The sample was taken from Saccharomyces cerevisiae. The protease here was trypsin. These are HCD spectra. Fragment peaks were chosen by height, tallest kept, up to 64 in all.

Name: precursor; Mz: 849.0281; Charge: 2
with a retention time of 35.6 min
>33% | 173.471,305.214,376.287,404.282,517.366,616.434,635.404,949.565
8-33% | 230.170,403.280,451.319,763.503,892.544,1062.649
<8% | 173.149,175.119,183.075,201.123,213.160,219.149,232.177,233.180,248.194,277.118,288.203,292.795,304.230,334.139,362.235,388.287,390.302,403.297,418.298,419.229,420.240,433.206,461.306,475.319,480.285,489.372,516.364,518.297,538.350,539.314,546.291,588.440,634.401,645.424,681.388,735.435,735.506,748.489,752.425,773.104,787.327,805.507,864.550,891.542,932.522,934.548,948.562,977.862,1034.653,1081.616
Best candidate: [iTRAQ8plex]-VIVFEGIPSK[iTRAQ8plex] (prob. 0.99)
PTMs: an iTRAQ 8-plex tag on the N-terminus and an iTRAQ 8-plex tag on K10
Monoisotopic mass: 1696.0385 Da
Mass error: +1.9 ppm
Intensity explained: 72%
Bond coverage: 9 of 9
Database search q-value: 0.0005
Protein match: Translation initiation factor RLI1 (RLI1, Q03195)
Neutral mass: 1696.042 Da
Residues whose order the peaks leave open: none
Peak labels:
  451.319 y1 +K[iTRAQ8plex]
  538.350 y2 +S
  635.404 y3 +P
  748.489 y4 +I
  805.507 y5 +G
  934.548 y6 +E
  1081.616 y7 +F
  404.282 b1 +[iTRAQ8plex]-V
  517.366 b2 +I
  616.434 b3 +V
  763.503 b4 +F
  892.544 b5 +E
  949.565 b6 +G
  1062.649 b7 +I
  376.287 a1
  489.372 a2
  588.440 a3
  735.506 a4
  864.550 a5
  1034.653 a7
  213.160 internal IV
  277.118 internal FE
  334.139 internal FEG
  433.206 internal VFEG
  305.214 cleaved tag